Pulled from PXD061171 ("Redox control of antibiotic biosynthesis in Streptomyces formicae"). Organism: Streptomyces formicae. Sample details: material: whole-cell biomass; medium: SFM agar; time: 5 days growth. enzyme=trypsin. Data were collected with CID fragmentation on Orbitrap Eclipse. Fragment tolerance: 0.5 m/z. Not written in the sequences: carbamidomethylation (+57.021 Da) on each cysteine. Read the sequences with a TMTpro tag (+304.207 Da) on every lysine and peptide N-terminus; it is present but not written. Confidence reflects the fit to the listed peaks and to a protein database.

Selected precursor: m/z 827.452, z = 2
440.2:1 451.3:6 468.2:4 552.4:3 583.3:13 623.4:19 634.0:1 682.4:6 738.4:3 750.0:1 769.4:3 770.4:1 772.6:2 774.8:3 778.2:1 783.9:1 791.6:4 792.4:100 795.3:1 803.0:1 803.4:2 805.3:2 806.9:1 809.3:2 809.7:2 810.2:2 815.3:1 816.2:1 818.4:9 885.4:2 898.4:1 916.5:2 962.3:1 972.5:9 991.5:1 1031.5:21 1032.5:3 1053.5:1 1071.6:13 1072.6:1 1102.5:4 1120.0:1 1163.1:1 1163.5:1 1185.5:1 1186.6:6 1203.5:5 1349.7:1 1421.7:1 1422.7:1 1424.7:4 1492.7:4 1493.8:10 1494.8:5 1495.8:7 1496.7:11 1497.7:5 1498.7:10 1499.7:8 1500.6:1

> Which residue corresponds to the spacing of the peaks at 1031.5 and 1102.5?
gap=71.0; residue=alanine (A); residue mass=71.0

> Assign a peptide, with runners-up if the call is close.
YDVSFDATK
Match probability: 99%
Could also be: none close

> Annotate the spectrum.
451.3 y1; 468.2 b1; 552.4 y2; 583.3 b2; 623.4 y3; 682.4 b3; 738.4 y4; 769.4 b4; 770.4 b4 M+1; 818.4 parent-H2O++; 885.4 y5; 916.5 b5; 972.5 y6; 1031.5 b6; 1032.5 b6 M+1; 1071.6 y7; 1072.6 y7 M+1; 1102.5 b7; 1186.6 y8; 1203.5 b8